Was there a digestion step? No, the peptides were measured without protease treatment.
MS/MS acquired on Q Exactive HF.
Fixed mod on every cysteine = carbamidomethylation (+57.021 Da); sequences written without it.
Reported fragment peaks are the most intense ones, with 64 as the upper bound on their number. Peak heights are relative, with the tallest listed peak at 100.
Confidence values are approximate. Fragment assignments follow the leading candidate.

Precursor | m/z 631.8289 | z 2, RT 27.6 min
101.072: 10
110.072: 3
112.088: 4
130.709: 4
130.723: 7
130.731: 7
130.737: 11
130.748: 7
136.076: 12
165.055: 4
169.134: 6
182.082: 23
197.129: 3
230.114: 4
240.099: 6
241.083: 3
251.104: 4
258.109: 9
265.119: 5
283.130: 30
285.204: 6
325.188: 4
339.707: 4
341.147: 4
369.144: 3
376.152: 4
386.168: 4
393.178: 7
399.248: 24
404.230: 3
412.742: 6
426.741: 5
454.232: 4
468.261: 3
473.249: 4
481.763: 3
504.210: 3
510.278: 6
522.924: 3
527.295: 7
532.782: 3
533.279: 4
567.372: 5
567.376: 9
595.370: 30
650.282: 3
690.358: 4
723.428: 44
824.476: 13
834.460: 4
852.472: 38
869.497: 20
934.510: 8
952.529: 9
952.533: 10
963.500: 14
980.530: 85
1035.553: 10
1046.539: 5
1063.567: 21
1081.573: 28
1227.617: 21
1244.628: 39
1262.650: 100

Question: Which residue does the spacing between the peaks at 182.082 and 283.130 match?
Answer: The distance between the peaks is 101.048, which fits the residue mass of threonine (T), 101.048.

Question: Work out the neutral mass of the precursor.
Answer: Neutral mass: 1261.643 Da; formula: (m/z − 1.00728) × 2.

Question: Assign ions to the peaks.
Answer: immonium Q (101.072), immonium R-NH3 (112.088), immonium Y (136.076), internal PV-CO (169.134), y1+ (182.082), internal PV (197.129), internal QT (230.114), internal QE-H2O (240.099), internal QE (258.109), y2-H2O+ (265.119), y2+ (283.130), b2+ (285.204), internal PVQ (325.188), internal QEQ (386.168), y3-H2O+ (393.178), b3+ (399.248), b7++ (426.741), internal PVQE (454.232), b8-H2O++ (481.763), b9-NH3++ (532.782), b9-NH3++ isotope (533.279), a5+ (567.372), b5+ (595.370), y5-H2O+ (650.282), b6+ (723.428), a7+ (824.476), b7-H2O+ (834.460), b7+ (852.472), a8+ (952.533), b8-NH3+ (963.500), b8+ (980.530), b9-H2O+ (1063.567), b9+ (1081.573), p+ (1262.650)

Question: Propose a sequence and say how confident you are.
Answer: RKNPVQEQTY
Estimated confidence: secure

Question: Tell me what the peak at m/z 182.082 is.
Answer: The peak at m/z 182.082 is assigned to y1+, which represents the last residue (Y), charge 1+.

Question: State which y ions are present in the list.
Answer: y1 and y2.